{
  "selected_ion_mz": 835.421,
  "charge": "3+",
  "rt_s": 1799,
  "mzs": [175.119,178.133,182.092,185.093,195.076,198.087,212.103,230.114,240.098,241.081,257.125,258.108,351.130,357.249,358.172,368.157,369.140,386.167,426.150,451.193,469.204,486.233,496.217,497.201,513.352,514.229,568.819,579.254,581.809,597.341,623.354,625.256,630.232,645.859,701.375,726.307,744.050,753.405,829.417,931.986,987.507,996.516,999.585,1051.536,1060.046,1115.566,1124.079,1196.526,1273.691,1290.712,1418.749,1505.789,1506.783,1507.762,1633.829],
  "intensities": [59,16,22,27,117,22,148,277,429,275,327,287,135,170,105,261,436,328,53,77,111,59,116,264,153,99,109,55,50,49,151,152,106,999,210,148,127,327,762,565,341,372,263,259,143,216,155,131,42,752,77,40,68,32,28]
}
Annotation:
357.249,y3+ +PIK
513.352,y4+ +R
999.585,y8+
568.819,y9++ +H
597.341,y10++ +G
1290.712,y11+ +P
645.859,y11++
1418.749,y12+ +Q
1505.789,y13+ +S
753.405,y13++
931.986,y16++ +TQQ
1060.046,y18++ +QQ
1124.079,y19++ +Q
258.108,b2+ +QE
386.167,b3+ +Q
514.229,b4+ +Q
1273.691,y11-NH3+
701.375,y12-NH3++
987.507,y17-NH3++
1051.536,y18-NH3++
1115.566,y19-NH3++
240.098,b2-H2O+
241.081,b2-NH3+
368.157,b3-H2O+
369.140,b3-NH3+
496.217,b4-H2O+
497.201,b4-NH3+
625.256,b5-NH3+
726.307,b6-NH3+
1196.526,b10-H2O+
230.114,a2+
358.172,a3+
486.233,a4+
829.417,prec-H2O+++
257.125,QQ internal
1506.783,y13+ 13C
What it could be: {"QEQQQTQQSQPGHNQMLRPIK": "99%"}
Elemental formula: C103H170N36O35S | Explained intensity: 85% | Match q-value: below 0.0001 | Protein: Methylcytosine dioxygenase TET2 (Tet2, Q4JK59) | Location: 907-927 | Organism: Mus musculus | Measured neutral mass: 2503.241 Da | Order not shown by the fragments: Q1-E2, T6-Q8, N14-L17, P19-K21

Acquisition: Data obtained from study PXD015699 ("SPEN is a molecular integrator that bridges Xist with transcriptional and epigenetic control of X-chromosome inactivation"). In terms of species, the sample is from Mus musculus. Recorded for this sample: material: nuclear extract; extract: GFP-trap immunoprecipitate. The proteins had been digested by trypsin. Mass spectrometer Q Exactive HF-X, fragmentation HCD.